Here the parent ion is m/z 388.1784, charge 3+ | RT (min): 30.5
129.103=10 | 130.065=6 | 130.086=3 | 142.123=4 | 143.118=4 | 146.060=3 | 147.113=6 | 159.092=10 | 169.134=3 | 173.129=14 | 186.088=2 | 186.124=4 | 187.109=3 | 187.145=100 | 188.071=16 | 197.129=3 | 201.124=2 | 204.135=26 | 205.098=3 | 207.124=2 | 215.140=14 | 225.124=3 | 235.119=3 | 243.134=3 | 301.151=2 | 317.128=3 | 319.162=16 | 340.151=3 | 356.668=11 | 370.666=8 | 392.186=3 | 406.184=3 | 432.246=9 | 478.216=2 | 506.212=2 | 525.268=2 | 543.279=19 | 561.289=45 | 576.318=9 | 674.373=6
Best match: SGSHHPHAFW
Confidence: 75%
Ion assignments:
159.092	imm. W
205.098	y1
370.666	b7^2
406.184	b8^2
478.216	a5
506.212	b5

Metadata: Origin (species): Danio rerio. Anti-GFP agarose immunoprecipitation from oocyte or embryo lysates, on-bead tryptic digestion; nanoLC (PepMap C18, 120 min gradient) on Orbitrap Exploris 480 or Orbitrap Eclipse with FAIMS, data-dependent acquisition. Enzymatic digestion was performed using trypsin. Spectra were acquired by HCD fragmentation.